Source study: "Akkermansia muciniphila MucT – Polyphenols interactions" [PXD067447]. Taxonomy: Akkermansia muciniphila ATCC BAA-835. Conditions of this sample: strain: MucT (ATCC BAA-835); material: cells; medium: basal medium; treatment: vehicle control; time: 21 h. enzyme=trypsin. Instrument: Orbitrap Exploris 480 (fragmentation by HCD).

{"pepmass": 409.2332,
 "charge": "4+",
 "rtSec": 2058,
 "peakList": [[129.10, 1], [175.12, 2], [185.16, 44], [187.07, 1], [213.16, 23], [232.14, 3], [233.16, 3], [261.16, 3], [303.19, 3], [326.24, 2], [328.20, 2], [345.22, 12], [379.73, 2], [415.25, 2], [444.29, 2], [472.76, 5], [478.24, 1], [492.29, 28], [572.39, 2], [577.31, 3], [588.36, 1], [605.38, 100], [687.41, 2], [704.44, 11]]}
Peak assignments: {"y1": 175.12, "y2": 232.14, "y3": 345.22, "y4": 444.29, "y5": 572.39, "y6": 687.41, "y7++": 379.73, "y8++": 415.25, "y9++": 472.76, "b3": 478.24, "b4": 577.31, "y3-NH3": 328.20}
What it could be:
* KWYVIDAADKVLGR (90%)
Modified residues: none
Calculated mass: 1632.8988 Da
Precursor error: +3.0 ppm
Matched intensity: 14%
Bonds covered: 11 of 13
Taxon: Akkermansia muciniphila
Observed mass: 1632.904 Da
Apparently also in the isolation window: LVLFLGR, 2+, precursor 409.27. Ions: b2 213.16, b3 326.24, y4 492.29, y5 605.38, y6 704.44